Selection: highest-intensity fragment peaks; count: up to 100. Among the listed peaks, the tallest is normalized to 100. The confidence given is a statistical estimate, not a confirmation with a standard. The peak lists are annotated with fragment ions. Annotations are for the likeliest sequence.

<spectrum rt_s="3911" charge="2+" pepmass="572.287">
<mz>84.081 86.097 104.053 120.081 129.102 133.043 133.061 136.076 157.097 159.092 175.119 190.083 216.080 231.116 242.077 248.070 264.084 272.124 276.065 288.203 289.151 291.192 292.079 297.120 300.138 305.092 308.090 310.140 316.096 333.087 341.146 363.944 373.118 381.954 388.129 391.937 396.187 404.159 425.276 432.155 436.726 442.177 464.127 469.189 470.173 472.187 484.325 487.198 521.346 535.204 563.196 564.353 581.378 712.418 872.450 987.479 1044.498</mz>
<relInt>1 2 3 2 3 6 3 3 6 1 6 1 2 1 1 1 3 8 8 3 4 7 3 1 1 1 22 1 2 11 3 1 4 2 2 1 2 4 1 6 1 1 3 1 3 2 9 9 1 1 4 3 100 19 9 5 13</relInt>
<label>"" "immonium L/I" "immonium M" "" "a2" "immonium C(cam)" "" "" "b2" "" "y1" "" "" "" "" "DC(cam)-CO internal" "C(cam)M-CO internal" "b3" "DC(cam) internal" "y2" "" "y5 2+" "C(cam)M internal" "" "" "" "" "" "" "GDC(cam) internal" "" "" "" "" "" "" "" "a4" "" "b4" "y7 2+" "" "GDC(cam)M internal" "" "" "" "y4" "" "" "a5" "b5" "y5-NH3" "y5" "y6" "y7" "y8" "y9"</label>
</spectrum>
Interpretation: VGDC(cam)MPPVLR
Match confidence: 0.99
Calculated monoisotopic mass: 1142.5576 Da
Intensity explained: 75%
Precursor neutral mass: 1142.559 Da

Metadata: Enzyme used for proteolysis: trypsin. The mass spectrometer used for acquisition was Q Exactive.